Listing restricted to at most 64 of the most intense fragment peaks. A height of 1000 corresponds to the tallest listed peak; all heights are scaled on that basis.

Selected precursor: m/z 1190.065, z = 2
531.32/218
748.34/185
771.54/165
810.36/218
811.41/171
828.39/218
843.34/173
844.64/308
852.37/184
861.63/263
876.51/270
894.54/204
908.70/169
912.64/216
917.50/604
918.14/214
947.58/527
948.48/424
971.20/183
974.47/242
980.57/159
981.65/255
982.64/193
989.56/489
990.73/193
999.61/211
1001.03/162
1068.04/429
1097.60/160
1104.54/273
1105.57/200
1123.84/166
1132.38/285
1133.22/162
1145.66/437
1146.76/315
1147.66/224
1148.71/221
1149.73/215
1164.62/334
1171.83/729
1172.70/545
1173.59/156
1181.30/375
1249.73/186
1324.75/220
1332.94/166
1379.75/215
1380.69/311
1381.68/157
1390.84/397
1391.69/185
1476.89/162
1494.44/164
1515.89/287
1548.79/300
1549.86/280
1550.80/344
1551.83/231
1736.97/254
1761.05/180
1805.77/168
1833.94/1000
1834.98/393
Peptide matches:
1) IMGMLPGMGQMKDQIESIDER, near certain, 99%
Mods: none
Formula: C98H167N27O33S4
Explained intensity: 34%
Bonds covered: 8 of 20
Protein: Signal recognition particle protein (ffh, U1F8Y4)
Fragment annotation: y16 = 1833.94, y16(2+) = 917.50, y8 = 989.56, y19(2+) = 1068.04, b13 = 1390.84, y16 13C = 1834.98, prec-H2O(2+) = 1181.30, y13 = 1548.79, y13 13C = 1549.86, y9 = 1104.54, y7 = 861.63, y15 = 1736.97, b10-NH3 = 999.61, y9 13C = 1105.57, y8 13C = 990.73, b13 13C = 1391.69, y6 = 748.34

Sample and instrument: The sample comes from Cutibacterium granulosum DSM 20700. Enzymatic digestion was performed using trypsin. Instrument: Orbitrap Fusion Lumos; fragmentation: CID. Fragment tolerance: 0.5 m/z.